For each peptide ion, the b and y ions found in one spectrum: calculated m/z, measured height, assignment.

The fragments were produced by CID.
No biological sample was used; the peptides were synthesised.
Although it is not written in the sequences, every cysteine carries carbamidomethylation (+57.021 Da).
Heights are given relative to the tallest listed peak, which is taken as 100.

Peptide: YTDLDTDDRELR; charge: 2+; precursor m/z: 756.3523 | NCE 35
265.118 2 b2, 288.203 43 y2, 380.145 9 b3,
402.204 2 y6++, 417.246 14 y3, 452.728 61 y7++,
493.229 3 b4, 510.241 6 y8++, 566.783 100 y9++,
573.347 42 y4, 608.256 9 b5, 612.754 1 b10++,
624.297 10 y10++, 669.296 1 b11++, 674.821 5 y11++,
688.374 22 y5, 709.304 2 b6, 803.401 2 y6,
824.331 8 b7, 904.448 11 y7, 939.358 14 b8,
1019.475 1 y8, 1095.459 4 b9, 1132.559 1 y9,
1224.501 52 b10, 1247.586 1 y10, 1337.586 12 b11,
1348.634 1 y11

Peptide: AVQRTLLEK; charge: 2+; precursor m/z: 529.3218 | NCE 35
171.113 2 b2, 228.140 1 b4++, 276.155 19 y2,
299.171 2 b3, 335.206 3 b6++, 380.240 1 y6++,
389.239 21 y3, 391.748 2 b7++, 444.269 25 y7++,
455.272 10 b4, 456.269 4 b8++, 493.803 12 y8++,
502.324 6 y4, 556.320 6 b5, 603.371 5 y5,
669.404 32 b6, 759.472 9 y6, 782.488 96 b7,
887.531 20 y7, 911.531 100 b8, 986.599 1 y8

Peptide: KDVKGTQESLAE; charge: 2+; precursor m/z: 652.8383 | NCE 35
219.098 13 y2, 244.129 15 b2, 315.184 2 b6++,
332.182 3 y3, 343.198 26 b3, 379.214 1 b7++,
419.214 5 y4, 443.735 5 b8++, 471.293 31 b4,
481.743 1 y9++, 487.251 5 b9++, 528.314 5 b5,
531.277 2 y10++, 543.793 64 b10++, 548.256 14 y5,
579.312 100 b11++, 629.362 16 b6, 676.315 5 y6,
757.420 19 b7, 777.362 2 y7, 834.384 10 y8,
886.463 28 b8, 962.479 14 y9, 973.495 16 b9,
1061.547 33 y10, 1086.579 34 b10, 1157.616 7 b11,
1176.574 26 y11

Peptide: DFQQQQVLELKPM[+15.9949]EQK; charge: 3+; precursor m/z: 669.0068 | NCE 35
263.103 6 b2, 275.171 1 y2, 276.128 1 y4++,
324.655 1 y5++, 388.702 3 y6++, 391.161 7 b3,
404.214 1 y3, 445.244 5 y7++, 509.766 17 y8++,
519.220 4 b4, 551.249 1 y4, 566.308 11 y9++,
615.842 13 y10++, 647.278 7 b5, 648.302 21 y5,
679.359 1 b11++, 679.871 20 y11++, 743.900 51 y12++,
775.337 2 b6, 776.397 5 y6, 801.403 2 b13++,
807.930 100 y13++, 865.925 2 b14++, 871.959 75 y14++,
874.405 4 b7, 889.481 2 y7, 929.954 2 b15++,
945.493 1 y15++, 987.489 4 b8, 1018.524 1 y8,
1116.532 1 b9, 1131.608 1 y9, 1229.616 1 b10,
1230.676 1 y10, 1357.711 1 b11, 1358.735 1 y11

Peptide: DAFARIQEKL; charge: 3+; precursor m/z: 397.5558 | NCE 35
132.102 1 y1, 187.071 9 b2, 195.123 1 y3++,
259.153 1 y4++, 260.197 1 y2, 281.143 1 b5++,
334.140 3 b3, 337.685 1 b6++, 389.239 4 y3,
393.745 1 y6++, 401.714 1 b7++, 405.177 1 b4,
429.264 24 y7++, 466.235 1 b8++, 502.798 100 y8++,
517.298 1 y4, 530.283 1 b9++, 538.317 1 y9++,
561.278 1 b5, 630.382 1 y5, 674.362 1 b6,
786.483 1 y6, 802.421 1 b7, 931.463 1 b8